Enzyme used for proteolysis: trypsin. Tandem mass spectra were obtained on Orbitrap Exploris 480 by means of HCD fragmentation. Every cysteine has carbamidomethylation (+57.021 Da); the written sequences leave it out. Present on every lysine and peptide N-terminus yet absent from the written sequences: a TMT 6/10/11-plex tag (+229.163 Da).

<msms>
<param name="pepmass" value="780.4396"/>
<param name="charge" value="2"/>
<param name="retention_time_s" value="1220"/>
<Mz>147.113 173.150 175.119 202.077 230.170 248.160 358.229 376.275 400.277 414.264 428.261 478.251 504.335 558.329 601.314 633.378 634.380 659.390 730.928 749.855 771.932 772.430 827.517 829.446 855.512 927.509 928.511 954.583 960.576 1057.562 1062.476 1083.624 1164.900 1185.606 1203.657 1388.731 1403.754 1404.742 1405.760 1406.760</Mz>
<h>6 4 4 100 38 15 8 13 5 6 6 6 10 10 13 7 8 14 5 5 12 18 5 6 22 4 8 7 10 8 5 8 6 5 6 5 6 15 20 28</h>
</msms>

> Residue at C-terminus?
K (lysine).

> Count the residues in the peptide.
Residue count: 9.

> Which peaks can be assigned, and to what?
376.275 y1+; 504.335 y2+; 633.378 y3+; 358.229 b1+; 601.314 b3+; 927.509 b6+; 827.517 y5-H2O+; 414.264 y5-H2O++; 771.932 prec-NH3++; 230.170 whole tag; 772.430 prec-NH3++ isotope

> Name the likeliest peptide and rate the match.
QQDNLVEQK (confidence 0.99)

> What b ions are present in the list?
b1, b3 and b6.

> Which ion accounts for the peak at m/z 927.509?
The peak at m/z 927.509 is the ion b6+, which here means the first 6 residues (QQDNLV), charge 1+.